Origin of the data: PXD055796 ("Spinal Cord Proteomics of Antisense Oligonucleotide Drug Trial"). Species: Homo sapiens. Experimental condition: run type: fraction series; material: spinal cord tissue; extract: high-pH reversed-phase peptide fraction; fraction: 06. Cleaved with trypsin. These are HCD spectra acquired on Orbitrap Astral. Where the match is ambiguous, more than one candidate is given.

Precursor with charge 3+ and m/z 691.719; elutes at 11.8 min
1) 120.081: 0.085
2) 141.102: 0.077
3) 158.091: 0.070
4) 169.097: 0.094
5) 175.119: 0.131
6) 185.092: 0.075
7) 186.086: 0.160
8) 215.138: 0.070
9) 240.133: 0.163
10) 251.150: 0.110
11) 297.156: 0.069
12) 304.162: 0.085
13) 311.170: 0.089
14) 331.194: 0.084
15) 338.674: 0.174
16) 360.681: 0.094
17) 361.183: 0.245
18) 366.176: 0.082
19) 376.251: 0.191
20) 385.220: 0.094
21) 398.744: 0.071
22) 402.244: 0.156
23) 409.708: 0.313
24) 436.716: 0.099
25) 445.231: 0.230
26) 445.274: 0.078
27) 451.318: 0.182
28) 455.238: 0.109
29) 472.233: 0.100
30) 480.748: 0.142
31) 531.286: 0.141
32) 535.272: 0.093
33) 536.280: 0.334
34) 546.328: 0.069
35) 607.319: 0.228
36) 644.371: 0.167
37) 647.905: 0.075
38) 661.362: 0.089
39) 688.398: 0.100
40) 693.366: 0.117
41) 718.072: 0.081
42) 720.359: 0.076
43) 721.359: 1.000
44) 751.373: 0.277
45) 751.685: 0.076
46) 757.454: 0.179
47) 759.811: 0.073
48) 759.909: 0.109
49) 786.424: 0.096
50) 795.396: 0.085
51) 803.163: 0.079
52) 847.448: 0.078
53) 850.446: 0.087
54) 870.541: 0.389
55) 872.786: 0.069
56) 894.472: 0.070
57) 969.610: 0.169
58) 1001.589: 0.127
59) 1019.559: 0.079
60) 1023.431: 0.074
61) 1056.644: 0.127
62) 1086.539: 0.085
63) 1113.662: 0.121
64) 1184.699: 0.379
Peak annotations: internal PA-CO at 141.102 | y1-NH3 at 158.091 | internal PA at 169.097 | y1 at 175.119 | internal AN at 186.086 | internal PAA at 240.133 | internal PAAG at 297.156 | b1 at 376.251 | y3-NH3 at 385.220 | y3 at 402.244 | y4 at 531.286 | b2 at 536.280 | b3 at 607.319 | y5 at 644.371 | a4 at 693.366 | b4 at 721.359 | y6 at 757.454 | y7 at 870.541 | y8 at 969.610 | y9 at 1056.644 | b9-H2O at 1086.539 | y10 at 1113.662 | y11 at 1184.699
Possible sequences:
#1 (tmtpro)-AC(cam)ANPAAGSVILLENLR, probability 0.99
Modifications: a TMTpro tag on the N-terminus and carbamidomethylation on C2
Share of listed intensity explained: 51%
Backbone bonds with an ion: 14 of 16
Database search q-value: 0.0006
Neutral mass: 2072.135 Da